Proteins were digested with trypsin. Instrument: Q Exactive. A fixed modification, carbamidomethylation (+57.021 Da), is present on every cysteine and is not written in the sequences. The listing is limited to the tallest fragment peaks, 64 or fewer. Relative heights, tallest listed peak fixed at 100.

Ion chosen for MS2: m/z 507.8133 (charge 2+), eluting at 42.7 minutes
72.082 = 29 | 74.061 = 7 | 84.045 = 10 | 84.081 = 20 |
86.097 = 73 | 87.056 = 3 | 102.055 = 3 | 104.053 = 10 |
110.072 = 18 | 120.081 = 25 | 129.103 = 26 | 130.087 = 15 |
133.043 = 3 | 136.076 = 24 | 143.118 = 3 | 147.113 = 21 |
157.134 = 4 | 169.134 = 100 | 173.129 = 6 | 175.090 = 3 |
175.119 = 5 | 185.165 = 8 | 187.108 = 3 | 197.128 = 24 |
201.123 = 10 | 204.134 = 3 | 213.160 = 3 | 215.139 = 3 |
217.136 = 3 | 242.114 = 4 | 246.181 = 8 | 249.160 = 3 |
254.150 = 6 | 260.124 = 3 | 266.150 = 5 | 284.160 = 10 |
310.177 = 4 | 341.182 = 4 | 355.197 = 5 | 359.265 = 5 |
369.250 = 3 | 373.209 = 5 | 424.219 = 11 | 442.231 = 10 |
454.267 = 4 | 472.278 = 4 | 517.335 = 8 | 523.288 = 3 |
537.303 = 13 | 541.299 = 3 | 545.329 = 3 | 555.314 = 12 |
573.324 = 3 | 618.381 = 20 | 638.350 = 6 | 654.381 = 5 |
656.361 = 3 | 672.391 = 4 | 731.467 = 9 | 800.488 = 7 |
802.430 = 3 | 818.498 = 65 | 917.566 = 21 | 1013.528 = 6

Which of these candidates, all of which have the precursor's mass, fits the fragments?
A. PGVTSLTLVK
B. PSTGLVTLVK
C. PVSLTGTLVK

Candidate C. b and y ions matched in the spectrum: 9 for A, 6 for B and 12 for C.

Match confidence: confident, 99%
Annotated peaks:
- 72.082: immonium V
- 74.061: immonium T
- 84.081: immonium K-NH3
- 86.097: immonium L/I
- 129.103: y1-H2O
- 130.087: y1-NH3
- 147.113: y1
- 169.134: a2
- 173.129: internal SL-CO
- 185.165: internal LV-CO
- 187.108: internal VS
- 197.128: b2
- 201.123: internal SL
- 213.160: internal LV
- 215.139: internal LT
- 242.114: internal TGT-H2O
- 246.181: y2
- 260.124: internal TGT
- 266.150: b3-H2O
- 284.160: b3
- 359.265: y3
- 373.209: internal LTGT
- 517.335: y5
- 537.303: b6-H2O
- 555.314: b6
- 618.381: y6
- 638.350: b7-H2O
- 656.361: b7
- 731.467: y7
- 800.488: y8-H2O
- 818.498: y8
- 917.566: y9